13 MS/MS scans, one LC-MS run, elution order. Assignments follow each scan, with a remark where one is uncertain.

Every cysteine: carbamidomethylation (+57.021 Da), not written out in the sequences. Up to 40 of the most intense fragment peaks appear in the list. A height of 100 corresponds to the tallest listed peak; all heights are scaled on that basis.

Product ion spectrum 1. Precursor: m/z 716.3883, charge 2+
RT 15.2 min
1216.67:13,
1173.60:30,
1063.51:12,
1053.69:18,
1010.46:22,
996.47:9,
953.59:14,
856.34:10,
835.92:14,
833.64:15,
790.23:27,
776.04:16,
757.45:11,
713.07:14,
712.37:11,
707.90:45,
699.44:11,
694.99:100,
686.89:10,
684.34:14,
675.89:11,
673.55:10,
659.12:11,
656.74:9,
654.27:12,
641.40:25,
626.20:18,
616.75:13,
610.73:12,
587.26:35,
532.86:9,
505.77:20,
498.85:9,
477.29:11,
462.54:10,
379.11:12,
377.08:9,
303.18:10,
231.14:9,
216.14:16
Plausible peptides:
  SK[Carbamyl]YGPSQPLKGAR: 70%
  SKYGPSQPLK[Carbamyl]GAR: 15%
Localization is not certain.
Organism: Caenorhabditis elegans; Neutral mass: 1430.762 Da
Peak labels (top candidate): y3 (303.18), y6 (641.40), y8 (856.34), y9 (953.59), y9++ (477.29), y10 (1010.46), y10++ (505.77), y11 (1173.60), y11++ (587.26), a2 (231.14)

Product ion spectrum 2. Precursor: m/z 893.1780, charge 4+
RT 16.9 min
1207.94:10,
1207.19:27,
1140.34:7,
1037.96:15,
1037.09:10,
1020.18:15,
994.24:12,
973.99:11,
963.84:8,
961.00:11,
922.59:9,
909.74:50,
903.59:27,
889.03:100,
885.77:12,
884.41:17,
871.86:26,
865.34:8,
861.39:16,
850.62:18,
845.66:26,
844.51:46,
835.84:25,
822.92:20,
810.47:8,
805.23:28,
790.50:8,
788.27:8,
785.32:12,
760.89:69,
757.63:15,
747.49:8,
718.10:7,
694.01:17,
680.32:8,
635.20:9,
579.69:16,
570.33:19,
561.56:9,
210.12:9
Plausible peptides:
  ETTKMVDSKHPEYDHEKPDQSEIPLQSGTNK at M+1: 90%
Matched intensity: 27%; Organism: Caenorhabditis elegans; Neutral mass: 3568.683 Da (M+1 peak); Stretches of unproven order: E1-K4, M5-D7, S8-K9, P11-H15, E16-I23, L25-S27, G28-K31
Peak labels: y4++ (210.12), y7 (747.49), y8 (844.51), y16++ (885.77), y22+++ (850.62), y27+++ (1037.09), b7 (805.23), b10++ (579.69), b7-NH3 (788.27), b10-NH3 (1140.34), b22-H2O+++ (865.34), b9 or b17-NH3++ (1020.18), y8 isotope (845.66)

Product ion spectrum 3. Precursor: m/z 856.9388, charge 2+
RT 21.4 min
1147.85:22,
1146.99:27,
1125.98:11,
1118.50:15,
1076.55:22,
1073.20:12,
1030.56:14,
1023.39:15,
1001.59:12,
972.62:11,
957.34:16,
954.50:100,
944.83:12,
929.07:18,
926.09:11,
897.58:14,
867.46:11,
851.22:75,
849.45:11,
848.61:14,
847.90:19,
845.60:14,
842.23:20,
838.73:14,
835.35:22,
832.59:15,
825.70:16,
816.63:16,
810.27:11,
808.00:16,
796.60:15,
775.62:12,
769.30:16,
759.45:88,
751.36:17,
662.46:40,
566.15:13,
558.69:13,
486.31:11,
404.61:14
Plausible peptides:
  VTWTRN[Deamidated]GQPLPEASR: 30%
Neutral mass: 1711.863 Da
Peak labels: y7 (769.30), y8 (897.58), y9 (954.50), b6 (759.45), b7 (816.63), b9-H2O (1023.39), p-H2O++ (847.90)

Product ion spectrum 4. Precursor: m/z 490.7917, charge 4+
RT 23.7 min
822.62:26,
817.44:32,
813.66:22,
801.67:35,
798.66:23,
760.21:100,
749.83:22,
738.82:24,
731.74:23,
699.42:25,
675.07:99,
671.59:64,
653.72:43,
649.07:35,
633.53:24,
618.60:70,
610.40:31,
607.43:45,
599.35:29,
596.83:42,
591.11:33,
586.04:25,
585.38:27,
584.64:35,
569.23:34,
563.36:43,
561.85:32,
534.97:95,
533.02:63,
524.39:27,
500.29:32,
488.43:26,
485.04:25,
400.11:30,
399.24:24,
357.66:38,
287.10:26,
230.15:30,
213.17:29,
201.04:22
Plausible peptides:
  LVNDGLIIRK[Carbamyl]PVTVHSR: 85%
Matched intensity: 31%; Organism: Caenorhabditis elegans; Neutral mass: 1959.138 Da; Stretches of unproven order: L1-V2, G5-L6, R9-V12, T13-V14, H15-R17
Peak labels: y3 (399.24), y5 (599.35), y9++ (561.85), y10++ (618.60), y11++ (675.07), y13++ (760.21), y14++ (817.44), b2 (213.17), b13+++ or y12+++ (488.43), y12++ or b13++ (731.74)

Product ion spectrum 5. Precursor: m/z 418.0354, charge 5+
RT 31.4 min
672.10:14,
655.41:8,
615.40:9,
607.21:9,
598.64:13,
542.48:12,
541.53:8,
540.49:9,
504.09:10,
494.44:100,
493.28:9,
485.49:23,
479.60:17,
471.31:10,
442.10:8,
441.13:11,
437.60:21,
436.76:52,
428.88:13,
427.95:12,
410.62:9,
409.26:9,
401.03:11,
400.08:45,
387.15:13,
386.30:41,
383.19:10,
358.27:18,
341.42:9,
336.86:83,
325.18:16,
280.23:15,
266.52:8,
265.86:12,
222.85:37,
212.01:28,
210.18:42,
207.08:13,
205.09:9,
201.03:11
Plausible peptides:
  GHYTVGKELIDTVLDRIR at M+1: 99%
Matched intensity: 49%; Neutral mass: 2085.141 Da (M+1 peak); Stretches of unproven order: G1-Y3, T4-G6, E8-L9, D11-T12, L14-D15, R16-R18
Peak labels: y3++ (222.85), y5++ (336.86), y6++ (386.30), y8++ (494.44), y11++ (672.10), b3 (358.27), b6 (615.40), b9++ (493.28), y5-NH3 (655.41), b4-H2O (441.13), b8++ or y7++ (436.76), b11++ or y10++ (607.21)

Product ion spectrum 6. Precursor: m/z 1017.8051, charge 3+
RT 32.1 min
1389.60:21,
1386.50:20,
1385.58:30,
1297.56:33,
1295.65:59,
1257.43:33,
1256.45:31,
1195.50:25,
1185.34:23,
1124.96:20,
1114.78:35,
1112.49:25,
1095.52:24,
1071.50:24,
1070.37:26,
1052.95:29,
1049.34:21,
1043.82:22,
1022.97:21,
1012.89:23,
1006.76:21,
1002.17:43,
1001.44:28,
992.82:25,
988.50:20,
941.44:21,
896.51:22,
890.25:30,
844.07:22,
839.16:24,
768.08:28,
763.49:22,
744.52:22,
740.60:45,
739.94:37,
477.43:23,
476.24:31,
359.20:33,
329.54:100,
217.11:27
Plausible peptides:
  MLNVNPARDGTGYYIEADENSTYFPGR at M+1: 99%
Matched intensity: 36%; Organism: Caenorhabditis elegans; Neutral mass: 3050.393 Da (M+1 peak); Stretches of unproven order: M1-N3, N5-R8, D9-Y13, Y14-I15, S21-Y23, F24-R27
Peak labels: y4 (476.24), y8 (941.44), y9 (1070.37), y10 (1185.34), y11 (1256.45), y12 (1385.58), y23++ (1297.56), b3 (359.20), b8 (896.51), b13 (1389.60), b20++ (1112.49), b14-H2O++ (768.08), a2 (217.11), y6 or b7 (740.60), y12 isotope (1386.50)

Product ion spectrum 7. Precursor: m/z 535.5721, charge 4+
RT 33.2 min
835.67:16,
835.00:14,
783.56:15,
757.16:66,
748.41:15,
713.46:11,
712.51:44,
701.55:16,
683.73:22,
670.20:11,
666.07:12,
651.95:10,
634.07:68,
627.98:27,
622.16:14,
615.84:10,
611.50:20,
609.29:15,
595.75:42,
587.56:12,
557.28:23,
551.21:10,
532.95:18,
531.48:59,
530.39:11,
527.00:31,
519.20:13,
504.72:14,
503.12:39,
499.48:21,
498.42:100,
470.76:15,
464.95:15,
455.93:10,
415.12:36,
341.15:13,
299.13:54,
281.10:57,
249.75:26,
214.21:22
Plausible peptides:
  QINN[Deamidated]GVFVKLNKATLPLLR: 65%
  QIN[Deamidated]NGVFVKLNKATLPLLR: 10%
  QINNGVFVKLN[Deamidated]KATLPLLR: 5%
Organism: Caenorhabditis elegans; Neutral mass: 2138.259 Da
Peak labels (top candidate): y4 (498.42), y4++ (249.75), y5 (611.50), y6 (712.51), y7 (783.56), y11++ (634.07), y12++ (683.73), y13++ (757.16), y15++ (835.00), y16+++ (595.75), b6-H2O (609.29), a2 (214.21), p-H2O++++ (531.48), y4 isotope (499.48), y6 isotope (713.46)

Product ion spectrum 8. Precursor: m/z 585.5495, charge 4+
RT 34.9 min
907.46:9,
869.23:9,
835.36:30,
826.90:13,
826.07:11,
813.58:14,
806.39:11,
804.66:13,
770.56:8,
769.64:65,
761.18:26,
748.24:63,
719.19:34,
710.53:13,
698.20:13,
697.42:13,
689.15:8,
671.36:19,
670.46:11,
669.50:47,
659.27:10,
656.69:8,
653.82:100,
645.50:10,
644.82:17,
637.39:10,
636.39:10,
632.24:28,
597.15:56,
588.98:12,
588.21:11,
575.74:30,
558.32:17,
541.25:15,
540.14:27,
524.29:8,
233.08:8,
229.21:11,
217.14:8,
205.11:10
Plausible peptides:
  ESLNNLMTMLNK[Carbamyl]THPHFIR: 75%
Neutral mass: 2338.169 Da
Peak labels: y5 (669.50), y6 (806.39), y7 (907.46), y9++ (597.15), y10++ (653.82), y11++ (719.19), y12++ (769.64), y13++ (835.36), b2 (217.14), b5 (558.32), b6 (671.36), y8++ or b5-H2O (540.14), y5 isotope (670.46)

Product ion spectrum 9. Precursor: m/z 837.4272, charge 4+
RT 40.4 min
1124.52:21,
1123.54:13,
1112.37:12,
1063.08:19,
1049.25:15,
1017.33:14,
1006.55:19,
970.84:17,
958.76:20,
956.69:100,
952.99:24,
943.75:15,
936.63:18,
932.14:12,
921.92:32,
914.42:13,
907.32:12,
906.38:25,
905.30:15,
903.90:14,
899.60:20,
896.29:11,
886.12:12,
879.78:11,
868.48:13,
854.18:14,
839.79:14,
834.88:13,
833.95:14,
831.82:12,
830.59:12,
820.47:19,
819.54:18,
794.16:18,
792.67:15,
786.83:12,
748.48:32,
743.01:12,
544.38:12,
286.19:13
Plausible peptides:
  ALNEGGFQSIPKLHFPGGCLVGCSAGFLNVAK at M+1: 85%
Matched intensity: 23%; Organism: Caenorhabditis elegans; Neutral mass: 3345.680 Da (M+1 peak); Stretches of unproven order: A1-I10, P11-F15, P16-V21, G22-C23, G26-F27, L28-K32
Peak labels: y5 (544.38), y7 (748.48), y8 (819.54), y9 (906.38), y11 (1123.54), y17++ (854.18), b10 (1017.33), b15++ (820.47), b21++ (1112.37), y9 isotope (907.32)

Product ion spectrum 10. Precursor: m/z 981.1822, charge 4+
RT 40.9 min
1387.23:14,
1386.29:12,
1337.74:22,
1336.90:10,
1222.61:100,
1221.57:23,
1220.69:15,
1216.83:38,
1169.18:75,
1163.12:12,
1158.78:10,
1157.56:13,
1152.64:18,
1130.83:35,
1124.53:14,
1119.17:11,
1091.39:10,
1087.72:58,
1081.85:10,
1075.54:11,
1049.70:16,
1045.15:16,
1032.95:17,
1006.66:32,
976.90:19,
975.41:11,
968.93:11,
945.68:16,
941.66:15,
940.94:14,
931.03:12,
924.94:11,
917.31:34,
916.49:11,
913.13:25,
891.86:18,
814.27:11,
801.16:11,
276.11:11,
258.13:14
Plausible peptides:
  SGICDENENMVTMHDVLDAQYLLDTQKDESYMR at M+1: 75%
  SGICDEN[Deamidated]ENMVTMHDVLDAQYLLDTQKDESYMR: 5%
  SGICDENEN[Deamidated]MVTMHDVLDAQYLLDTQKDESYMR: 5%
The 1 Da shift has two readings: isotope or deamidation.
Organism: Caenorhabditis elegans; Neutral mass: 3920.700 Da (M+1 peak)
Peak labels (top candidate): y9 (1157.56), y15++ (931.03), y17++ (1045.15), y20++ (1220.69), y20+++ (814.27), y22++ (1336.90), y23++ (1386.29), b3 (258.13), b16++ (917.31), b20++ (1130.83), a11 (1221.57)

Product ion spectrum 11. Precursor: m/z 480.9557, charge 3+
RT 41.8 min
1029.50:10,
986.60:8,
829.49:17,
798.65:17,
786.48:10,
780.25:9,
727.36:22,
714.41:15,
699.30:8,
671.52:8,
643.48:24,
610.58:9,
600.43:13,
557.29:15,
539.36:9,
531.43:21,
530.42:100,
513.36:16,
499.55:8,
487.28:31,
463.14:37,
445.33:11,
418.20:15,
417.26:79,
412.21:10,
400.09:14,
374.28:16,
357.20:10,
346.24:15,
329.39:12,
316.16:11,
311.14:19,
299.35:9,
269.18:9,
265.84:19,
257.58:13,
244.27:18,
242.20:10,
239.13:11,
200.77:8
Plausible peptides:
  AVAGLSLDAILAK[Carbamyl]R: 90%
Matched intensity: 54%; Organism: Caenorhabditis elegans; Neutral mass: 1439.845 Da; Stretches of unproven order: A1-A3, G4-L5, K13-R14
Peak labels: y2 (346.24), y3 (417.26), y4 (530.42), y4++ (265.84), y5 (643.48), y6 (714.41), y7 (829.49), y9 (1029.50), y11++ (600.43), b3 (242.20), b5 (412.21), b6 (499.55), b8 (727.36), b12-H2O++ (539.36), y3 isotope (418.20), y4 isotope (531.43)

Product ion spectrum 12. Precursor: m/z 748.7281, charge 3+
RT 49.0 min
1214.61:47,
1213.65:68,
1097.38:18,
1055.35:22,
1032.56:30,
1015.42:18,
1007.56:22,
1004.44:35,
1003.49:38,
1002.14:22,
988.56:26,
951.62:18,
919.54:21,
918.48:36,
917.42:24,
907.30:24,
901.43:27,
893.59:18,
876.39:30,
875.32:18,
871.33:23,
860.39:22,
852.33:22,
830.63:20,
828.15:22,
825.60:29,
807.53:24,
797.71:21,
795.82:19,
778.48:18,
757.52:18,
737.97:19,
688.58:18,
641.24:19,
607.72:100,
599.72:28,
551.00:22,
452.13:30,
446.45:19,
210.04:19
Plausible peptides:
  KLADK[Carbamyl]DGFIPLEQFFAYAK: 20%
  K[Carbamyl]LADKDGFIPLEQFFAYAK: 15%
Localization is not certain.
Neutral mass: 2243.162 Da
Peak labels (top candidate): y4 (452.13), y8 (1003.49), y10 (1213.65), y10++ (607.72), y17++ (1002.14), b8 (918.48), b8-NH3 (901.43), b8 isotope (919.54), y10 isotope (1214.61)

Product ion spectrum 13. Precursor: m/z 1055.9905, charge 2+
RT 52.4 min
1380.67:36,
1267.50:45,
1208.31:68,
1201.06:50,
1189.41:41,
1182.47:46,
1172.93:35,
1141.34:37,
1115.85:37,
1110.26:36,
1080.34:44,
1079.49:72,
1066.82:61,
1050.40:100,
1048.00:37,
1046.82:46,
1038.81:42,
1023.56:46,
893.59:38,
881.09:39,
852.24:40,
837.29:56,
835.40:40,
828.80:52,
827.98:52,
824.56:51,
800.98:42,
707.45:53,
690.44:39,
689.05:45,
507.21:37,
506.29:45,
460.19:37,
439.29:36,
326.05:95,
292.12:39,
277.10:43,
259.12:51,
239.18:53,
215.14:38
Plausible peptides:
  YKTISEELDSTFQ[Deamidated]ELSGY: 65%
Neutral mass: 2109.966 Da
Peak labels: y2 (239.18), y3 (326.05), y4 (439.29), b2 (292.12), b4 (506.29), b9 (1079.49), b11 (1267.50), b15++ (893.59), p-H2O++ (1046.82), b9 isotope (1080.34)

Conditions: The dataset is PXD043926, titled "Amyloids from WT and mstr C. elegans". The sample derives from Caenorhabditis elegans. The study profiles the amyloid proteome of Caenorhabditis elegans, comparing wild-type (N2) worms with an mstr strain. Amyloids were enriched from young adult worms and analysed by bottom-up proteomics. Sample conditions: strain: N2; genotype: wild type; material: whole worms; time: young adult; extract: amyloid enrichment (water-recovered, NaCl-precipitated insoluble fraction). Proteolysis: trypsin. MS/MS on Orbitrap Fusion Lumos, fragmentation by HCD. The fragment scans are low resolution (about ±0.5 m/z).